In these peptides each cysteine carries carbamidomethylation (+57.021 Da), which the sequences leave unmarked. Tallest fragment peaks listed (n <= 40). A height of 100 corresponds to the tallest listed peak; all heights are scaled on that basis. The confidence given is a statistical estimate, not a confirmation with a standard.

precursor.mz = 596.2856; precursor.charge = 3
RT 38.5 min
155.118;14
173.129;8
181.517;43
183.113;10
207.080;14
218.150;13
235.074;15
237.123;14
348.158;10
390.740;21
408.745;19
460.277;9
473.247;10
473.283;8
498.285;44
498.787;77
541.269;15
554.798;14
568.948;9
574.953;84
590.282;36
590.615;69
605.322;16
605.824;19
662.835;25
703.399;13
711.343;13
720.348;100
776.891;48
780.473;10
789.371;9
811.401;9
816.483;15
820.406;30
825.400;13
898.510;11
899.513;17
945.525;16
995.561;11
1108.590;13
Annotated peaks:
y2 +AK: 218.150
y4 +EI: 460.277
y6 +KD: 703.399
y7 +L: 816.483
y7^2: 408.745
y8 +E: 945.525
y9 +Y: 1108.590
y9^2: 554.798
y10^2 +T: 605.322
y11^2 +D: 662.835
y12^2 +D: 720.348
y13^2 +L: 776.891
y14^2 +S: 820.406
b2 +M[Oxidation]S: 235.074
b3 +L: 348.158
y12-H2O^2: 711.343
y14-H2O^2: 811.401
a2: 207.080
parent-CH4SO^3: 574.953
parent-H2O^3: 590.282
parent-NH3^3: 590.615
y10^2 13C: 605.824
Putative peptide: M[Oxidation]SLDDTYELKDEIAK (very strong)
Error: +0.4 ppm
Share of listed intensity explained: 63%
Backbone bonds with an ion: 11 of 14
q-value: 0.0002
Order not fixed by the main ion series: K10-D11, E12-I13, A14-K15

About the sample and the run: Organism of origin: Chlamydomonas reinhardtii. Cleaved with trypsin. The mass spectrometer used for acquisition was Orbitrap Eclipse.